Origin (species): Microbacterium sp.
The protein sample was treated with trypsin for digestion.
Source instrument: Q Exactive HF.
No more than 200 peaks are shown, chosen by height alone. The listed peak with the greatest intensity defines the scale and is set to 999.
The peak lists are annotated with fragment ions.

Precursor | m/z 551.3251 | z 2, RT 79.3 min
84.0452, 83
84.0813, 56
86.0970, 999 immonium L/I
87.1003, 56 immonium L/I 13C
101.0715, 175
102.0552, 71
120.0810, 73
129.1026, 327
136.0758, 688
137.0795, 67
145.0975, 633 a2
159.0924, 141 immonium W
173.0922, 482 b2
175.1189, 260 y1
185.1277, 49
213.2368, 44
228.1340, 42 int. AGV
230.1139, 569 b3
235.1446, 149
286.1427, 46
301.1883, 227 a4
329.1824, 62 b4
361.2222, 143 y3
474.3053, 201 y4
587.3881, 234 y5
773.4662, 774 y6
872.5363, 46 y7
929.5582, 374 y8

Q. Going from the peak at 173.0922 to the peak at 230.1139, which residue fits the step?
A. Between the peaks lies a gap of 57.0217, matching glycine (G), for which the residue mass is 57.0215.

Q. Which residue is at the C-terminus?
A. That is arginine (R).

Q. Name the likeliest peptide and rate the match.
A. {"TAGVWLLSVR": "firm"}

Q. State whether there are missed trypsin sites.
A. Zero missed sites.

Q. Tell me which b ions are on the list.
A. b2, b3 and b4.

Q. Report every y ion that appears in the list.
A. y1, y3, y4, y5, y6, y7 and y8.

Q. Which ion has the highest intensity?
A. That's immonium L/I at m/z 86.0970, in other words the immonium ion of leucine or isoleucine.